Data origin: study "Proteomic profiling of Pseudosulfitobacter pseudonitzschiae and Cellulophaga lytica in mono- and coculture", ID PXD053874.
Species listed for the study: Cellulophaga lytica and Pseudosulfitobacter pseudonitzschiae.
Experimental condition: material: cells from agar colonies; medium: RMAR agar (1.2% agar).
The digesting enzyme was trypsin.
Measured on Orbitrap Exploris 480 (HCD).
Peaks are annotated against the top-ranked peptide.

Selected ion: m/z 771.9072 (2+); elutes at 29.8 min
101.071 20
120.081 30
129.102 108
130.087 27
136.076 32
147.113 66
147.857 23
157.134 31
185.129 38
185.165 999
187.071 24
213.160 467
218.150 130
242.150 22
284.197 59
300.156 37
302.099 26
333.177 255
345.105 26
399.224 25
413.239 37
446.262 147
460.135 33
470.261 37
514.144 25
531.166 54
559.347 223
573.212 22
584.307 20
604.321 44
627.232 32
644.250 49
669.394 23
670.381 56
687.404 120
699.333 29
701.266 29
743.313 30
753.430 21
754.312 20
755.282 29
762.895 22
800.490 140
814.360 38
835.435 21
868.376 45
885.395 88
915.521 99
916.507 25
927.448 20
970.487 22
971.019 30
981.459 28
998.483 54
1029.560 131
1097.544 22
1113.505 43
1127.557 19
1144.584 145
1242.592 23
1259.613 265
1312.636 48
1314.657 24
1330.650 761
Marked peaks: y1 +K = 147.11 | y2 +A = 218.15 | y3 +D = 333.18 | y4 +I = 446.26 | y5 +L = 559.35 | y6 +Q = 687.40 | y7 +L = 800.49 | y8 +D = 915.52 | y9 +N = 1029.56 | y10 +D = 1144.58 | y11 +D = 1259.61 | y12 +A = 1330.65 | b2 +VI = 213.16 | b3 +A = 284.20 | b4 +D = 399.22 | b10 = 1097.54 | y1-18 = 129.10 | y1-17 = 130.09 | y6-18 = 669.39 | y6-17 = 670.38 | y10-17 = 1127.56 | y11-17 = 1242.59 | y12-18 = 1312.64 | a2 = 185.17 | prec-18^2 = 762.90 | internal IA-28 = 157.13 | internal IA = 185.13 | internal AD = 187.07 | internal LQ = 242.15 | internal IAD = 300.16 | internal ADD = 302.10 | internal DDN = 345.11 | internal LIDA = 413.24 | internal DDND = 460.14 | internal DLQL = 470.26 | immonium Q = 101.07
Possible peptides:
* VIADDNDLQLIDAK (prob. 0.99)
PTMs: none
Theoretical neutral mass: 1541.7937 Da
Explained intensity: 84%
Protein: Putative membrane protein (Celly_3118, F0RDY0)
Protein positions: 150-163
Residues the ladder does not order: V1-I2